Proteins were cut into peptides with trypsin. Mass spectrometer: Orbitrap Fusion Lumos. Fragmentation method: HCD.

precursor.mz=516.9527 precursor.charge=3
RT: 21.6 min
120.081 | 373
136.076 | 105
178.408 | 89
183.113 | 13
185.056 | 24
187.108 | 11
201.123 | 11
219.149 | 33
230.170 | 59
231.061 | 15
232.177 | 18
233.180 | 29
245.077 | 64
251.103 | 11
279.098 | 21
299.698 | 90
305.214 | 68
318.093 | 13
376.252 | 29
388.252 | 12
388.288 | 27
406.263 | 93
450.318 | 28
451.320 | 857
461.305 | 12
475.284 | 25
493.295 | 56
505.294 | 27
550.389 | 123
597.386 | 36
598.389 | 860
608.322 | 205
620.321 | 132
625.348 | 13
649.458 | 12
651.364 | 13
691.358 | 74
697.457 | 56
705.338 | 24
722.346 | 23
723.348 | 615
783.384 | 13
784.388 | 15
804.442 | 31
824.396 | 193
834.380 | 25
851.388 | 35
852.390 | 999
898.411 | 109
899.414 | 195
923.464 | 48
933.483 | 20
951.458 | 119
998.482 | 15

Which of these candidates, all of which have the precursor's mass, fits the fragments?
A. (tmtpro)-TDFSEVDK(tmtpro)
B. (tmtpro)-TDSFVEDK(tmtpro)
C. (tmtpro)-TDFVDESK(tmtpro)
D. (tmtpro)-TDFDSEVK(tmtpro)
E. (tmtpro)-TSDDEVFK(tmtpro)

Answer: E, (tmtpro)-TSDDEVFK(tmtpro). Count the b and y ions that match: 2 for A, 3 for B, 2 for C, 4 for D and 10 for E.

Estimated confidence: 99%
Labelled peaks: 120.08 [F immonium], 231.06 [int. DD], 245.08 [int. DE], 299.70 [y2^2], 305.21 [intact tag], 318.09 [int. SDD], 406.26 [b1], 451.32 [y1], 475.28 [b2-18], 493.30 [b2], 598.39 [y2], 608.32 [b3], 697.46 [y3], 705.34 [b4-18], 723.35 [b4], 824.40 [a5], 834.38 [b5-18], 852.39 [b5], 923.46 [a6], 951.46 [b6]